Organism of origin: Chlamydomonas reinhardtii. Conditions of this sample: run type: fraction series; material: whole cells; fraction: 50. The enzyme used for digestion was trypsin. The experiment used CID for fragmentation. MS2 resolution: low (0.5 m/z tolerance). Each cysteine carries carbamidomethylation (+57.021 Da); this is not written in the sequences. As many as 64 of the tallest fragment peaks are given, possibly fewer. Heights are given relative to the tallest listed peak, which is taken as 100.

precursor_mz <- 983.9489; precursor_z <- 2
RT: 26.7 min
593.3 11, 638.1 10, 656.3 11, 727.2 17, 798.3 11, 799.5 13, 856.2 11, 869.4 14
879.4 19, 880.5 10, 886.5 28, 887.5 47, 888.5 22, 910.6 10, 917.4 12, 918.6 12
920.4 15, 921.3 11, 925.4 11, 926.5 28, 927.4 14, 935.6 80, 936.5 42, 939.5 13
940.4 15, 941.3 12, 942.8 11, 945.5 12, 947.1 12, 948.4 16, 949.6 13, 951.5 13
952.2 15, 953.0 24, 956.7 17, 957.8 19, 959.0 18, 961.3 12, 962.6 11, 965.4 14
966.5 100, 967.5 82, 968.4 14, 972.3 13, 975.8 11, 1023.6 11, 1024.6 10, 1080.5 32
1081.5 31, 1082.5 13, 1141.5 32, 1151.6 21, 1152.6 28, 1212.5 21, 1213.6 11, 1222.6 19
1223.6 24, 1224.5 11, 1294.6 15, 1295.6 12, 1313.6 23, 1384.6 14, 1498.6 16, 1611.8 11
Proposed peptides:
1) EPAM[Oxidation]ASAAAAGGSGSAAGFGGAGK (confidence 90%)
Intensity explained: 29%
Bond coverage: 7 of 23
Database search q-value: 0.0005
Protein: Uncharacterized protein (CHLRE_06g278255v5, A0A2K3DPC8)
Taxon: Chlamydomonas reinhardtii
Neutral mass: 1965.883 Da
Order not shown by the fragments: E1-A8, G14-A17, G18-K24
Ion assignments:
966.5	y12
887.5	b10
1080.5	y14
926.5	b11-H2O
888.5	b10 isotope
1151.6	y15
879.4	y11
1222.6	y16
869.4	b10-H2O
927.4	b11-H2O isotope
593.3	y7
798.3	b9-H2O
656.3	b7-H2O
1023.6	y13
880.5	y11 isotope